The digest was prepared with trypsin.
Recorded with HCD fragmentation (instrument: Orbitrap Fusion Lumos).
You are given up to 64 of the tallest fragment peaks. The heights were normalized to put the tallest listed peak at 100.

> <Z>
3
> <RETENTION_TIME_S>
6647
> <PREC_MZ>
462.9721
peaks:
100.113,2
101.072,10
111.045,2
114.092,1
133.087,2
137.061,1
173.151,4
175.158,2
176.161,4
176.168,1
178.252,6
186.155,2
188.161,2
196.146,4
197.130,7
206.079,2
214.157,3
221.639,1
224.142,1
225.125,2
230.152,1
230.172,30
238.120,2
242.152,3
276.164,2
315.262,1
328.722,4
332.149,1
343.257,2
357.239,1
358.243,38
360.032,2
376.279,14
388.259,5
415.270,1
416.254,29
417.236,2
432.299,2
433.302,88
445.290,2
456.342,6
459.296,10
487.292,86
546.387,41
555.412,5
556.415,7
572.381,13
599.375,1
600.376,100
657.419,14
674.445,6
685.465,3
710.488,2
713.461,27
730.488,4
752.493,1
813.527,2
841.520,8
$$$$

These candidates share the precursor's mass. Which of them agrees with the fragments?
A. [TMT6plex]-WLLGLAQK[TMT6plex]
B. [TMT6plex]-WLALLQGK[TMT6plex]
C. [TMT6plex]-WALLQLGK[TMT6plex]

C, that is, [TMT6plex]-WALLQLGK[TMT6plex]. b and y ions matched: 2 for A, 6 for B and 9 for C.

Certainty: near certain
Fragment annotation: 101.072 [immonium Q], 214.157 [int. LQ-CO], 230.172 [tag ion], 242.152 [int. LQ], 376.279 [y1], 388.259 [a1], 416.254 [b1], 433.302 [y2], 459.296 [a2], 487.292 [b2], 546.387 [y3], 572.381 [a3], 600.376 [b3], 657.419 [y4-NH3], 674.445 [y4], 685.465 [a4], 713.461 [b4], 813.527 [a5], 841.520 [b5]